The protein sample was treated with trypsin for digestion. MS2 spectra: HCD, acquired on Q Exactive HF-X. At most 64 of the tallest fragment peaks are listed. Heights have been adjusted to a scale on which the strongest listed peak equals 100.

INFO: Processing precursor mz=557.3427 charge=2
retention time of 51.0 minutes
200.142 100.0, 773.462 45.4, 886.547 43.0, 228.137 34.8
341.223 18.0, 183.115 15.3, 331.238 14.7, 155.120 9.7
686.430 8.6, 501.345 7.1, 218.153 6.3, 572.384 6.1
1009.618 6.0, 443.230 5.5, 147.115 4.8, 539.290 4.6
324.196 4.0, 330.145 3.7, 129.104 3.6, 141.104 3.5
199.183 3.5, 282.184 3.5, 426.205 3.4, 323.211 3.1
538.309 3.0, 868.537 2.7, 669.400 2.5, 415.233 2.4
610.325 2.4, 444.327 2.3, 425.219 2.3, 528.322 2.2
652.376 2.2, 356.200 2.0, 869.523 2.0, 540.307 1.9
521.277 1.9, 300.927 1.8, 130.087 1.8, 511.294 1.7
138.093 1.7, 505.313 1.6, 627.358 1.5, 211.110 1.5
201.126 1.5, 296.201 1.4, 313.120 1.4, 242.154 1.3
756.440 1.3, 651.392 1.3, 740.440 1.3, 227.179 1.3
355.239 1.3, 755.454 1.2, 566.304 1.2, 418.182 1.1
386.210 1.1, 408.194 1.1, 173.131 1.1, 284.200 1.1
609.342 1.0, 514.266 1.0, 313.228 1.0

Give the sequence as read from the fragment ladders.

From precursor m/z 557.3427 and charge 2+, the neutral mass comes to 1112.671 Da.

y ladder from the C-terminus, baseline water + proton = 19.018:
y1 147.115: +128.097 = K
y2 218.153: +71.038 = A
y3 331.238: +113.085 = L/I
y4 444.327: +113.089 = L/I
y5 501.345: +57.018 = G
y6 572.384: +71.039 = A
y7 686.430: +114.046 = N
y8 773.462: +87.032 = S
y9 886.547: +113.085 = L/I
What is left from the last y ion to MH+: 227.13 = a gap that may be A + R, or L/I + N, or Q + V (this step gives no order)

Start at 1.007 (a proton) and follow the b series from the N-terminus:
b2 228.137: +227.130 = a gap that may be A + R, or L/I + N, or Q + V (this step gives no order)
b3 341.223: +113.086 = L/I

Reading, N- to C-terminus: (227.130 Da)LSNAGLLAK (unresolved stretches are given as masses). Any L could be I.

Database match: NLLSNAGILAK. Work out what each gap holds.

- NL: calculated 227.127, observed 227.130
Its calculated mass is 1112.655 Da, and the precursor gives 1112.671.

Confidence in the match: confident
Peak identities:
y1-H2O+ 129.104
y1-NH3+ 130.087
y1+ 147.115
internal LL-CO 199.183
a2+ 200.142
y2-NH3+ 201.126
b2-NH3+ 211.110
y2+ 218.153
internal LL 227.179
b2+ 228.137
internal AGI 242.154
internal GIL 284.200
a3+ 313.228
b3-H2O+ 323.211
b3-NH3+ 324.196
internal SNAG 330.145
y3+ 331.238
b3+ 341.223
internal AGIL 355.239
internal NAGI 356.200
internal LSNA 386.210
y4+ 444.327
y5+ 501.345
y6+ 572.384
y7-NH3+ 669.400
y7+ 686.430
y8-H2O+ 755.454
y8-NH3+ 756.440
y8+ 773.462
y9-H2O+ 868.537
y9-NH3+ 869.523
y9+ 886.547